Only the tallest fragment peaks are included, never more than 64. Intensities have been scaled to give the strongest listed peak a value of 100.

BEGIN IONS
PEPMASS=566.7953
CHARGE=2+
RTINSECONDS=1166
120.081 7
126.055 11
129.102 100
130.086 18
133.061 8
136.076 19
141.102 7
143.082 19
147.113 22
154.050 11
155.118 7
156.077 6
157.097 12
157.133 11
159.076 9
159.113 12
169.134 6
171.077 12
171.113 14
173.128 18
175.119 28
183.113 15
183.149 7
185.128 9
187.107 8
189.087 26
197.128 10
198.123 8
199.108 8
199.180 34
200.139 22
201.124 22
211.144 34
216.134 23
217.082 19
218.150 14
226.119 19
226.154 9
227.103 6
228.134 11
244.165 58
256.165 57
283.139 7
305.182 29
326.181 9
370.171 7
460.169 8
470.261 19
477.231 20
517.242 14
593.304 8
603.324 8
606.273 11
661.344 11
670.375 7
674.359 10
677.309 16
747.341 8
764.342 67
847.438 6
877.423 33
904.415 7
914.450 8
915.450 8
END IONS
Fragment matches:
218.150 y2 +KA
305.182 y3 +S
477.231 y5 +GD
606.273 y6 +E
677.309 y7 +A
764.342 y8 +S
877.423 y9 +I
143.082 b2 +AA
256.165 b3 +I
200.139 y2-H2O
201.124 y2-NH3
Top hit: AAIISAEGDSKA
Estimated probability: 99%
Modifications: none | Precursor error: -1.0 ppm | Share of listed intensity explained: 28% | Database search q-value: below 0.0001 | Source protein: Prohibitin 1 (Phb1, P67778) | Protein positions: 209-220 | Organism: Mus musculus | Neutral mass: 1131.576 Da | Peptide ends: one end was not made by the enzyme | Order taken from the database: G8-D9, K11-A12

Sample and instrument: The biological source of the sample is Mus musculus. Sample conditions: material: kidney mitochondrial membranes; genotype: wild type; health: healthy; time: age 4-5 weeks. Proteolysis was carried out with trypsin. MS instrument: Q Exactive HF | fragmentation: HCD.